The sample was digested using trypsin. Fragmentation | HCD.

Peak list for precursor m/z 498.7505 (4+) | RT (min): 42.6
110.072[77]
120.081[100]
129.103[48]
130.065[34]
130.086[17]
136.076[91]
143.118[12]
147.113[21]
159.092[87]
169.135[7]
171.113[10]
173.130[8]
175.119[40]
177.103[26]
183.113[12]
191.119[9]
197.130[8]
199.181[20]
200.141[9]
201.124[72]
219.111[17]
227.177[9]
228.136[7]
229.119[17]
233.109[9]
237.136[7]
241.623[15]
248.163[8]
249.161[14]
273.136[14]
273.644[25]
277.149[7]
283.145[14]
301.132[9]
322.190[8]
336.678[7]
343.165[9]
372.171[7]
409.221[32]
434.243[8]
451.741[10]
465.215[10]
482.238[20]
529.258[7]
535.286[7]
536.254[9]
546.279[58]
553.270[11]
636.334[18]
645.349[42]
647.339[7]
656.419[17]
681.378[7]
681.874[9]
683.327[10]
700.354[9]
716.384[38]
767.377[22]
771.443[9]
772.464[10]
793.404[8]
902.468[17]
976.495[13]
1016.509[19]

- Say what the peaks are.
  175.119: y1 +R; 322.190: y2 +F; 409.221: y3 +S; 546.279: y4 +H; 273.644: y4++; 645.349: y5 +V; 716.384: y6 +A; 902.468: y7 +W; 451.741: y7++; 1016.509: y8 +N; 482.238: b4; 241.623: b4++; 553.270: b5 +A; 976.495: b8 +FYL; 529.258: y4-NH3; 465.215: b4-NH3; 233.109: b4-NH3++; 536.254: b5-NH3; 683.327: b6-NH3; 143.118: int AV-CO; 171.113: int AV; 191.119: int AF-CO; 200.141: int LN-CO; 219.111: int AF; 228.136: int LN; 237.136: int VH; 273.136: int NW-CO; 301.132: int NW; 110.072: Imm-H; 120.081: Imm-F; 136.076: Imm-Y; 159.092: Imm-W

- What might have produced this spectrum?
  KSEHAFYLNWAVHSFR (99%)

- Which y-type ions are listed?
  y1, y2, y3, y4, y5, y6, y7 and y8.